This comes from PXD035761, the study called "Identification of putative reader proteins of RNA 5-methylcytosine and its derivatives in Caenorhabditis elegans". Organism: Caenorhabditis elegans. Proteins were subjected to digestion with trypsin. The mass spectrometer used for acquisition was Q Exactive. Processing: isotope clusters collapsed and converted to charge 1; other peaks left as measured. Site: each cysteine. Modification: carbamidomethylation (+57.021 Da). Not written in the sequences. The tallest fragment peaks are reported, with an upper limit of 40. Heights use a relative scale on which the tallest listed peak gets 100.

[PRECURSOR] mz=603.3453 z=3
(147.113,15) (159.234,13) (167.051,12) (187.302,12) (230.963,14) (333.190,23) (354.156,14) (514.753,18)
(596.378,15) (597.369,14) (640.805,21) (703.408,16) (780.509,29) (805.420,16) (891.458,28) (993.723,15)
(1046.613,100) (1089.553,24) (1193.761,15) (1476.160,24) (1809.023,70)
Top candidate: RVGVAIALHEIIGNMSK (confidence 90%)
Molecular formula: C79H138N24O22S; Theoretical neutral mass: 1807.0138 Da; Mass error: +0.1 ppm; Bonds covered: 5 of 16; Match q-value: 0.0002; Protein match: TOG domain-containing protein (gcn-1, B3CJ34); Organism: Caenorhabditis elegans; Precursor neutral mass: 1807.014 Da; Order not fixed by the main ion series: R1-I6, A7-L8, I11-S16
Peak assignments:
ion	m/z
y1	147.113
y9++	514.753
b6	596.378
b8	780.509
y8	891.458
b10	1046.613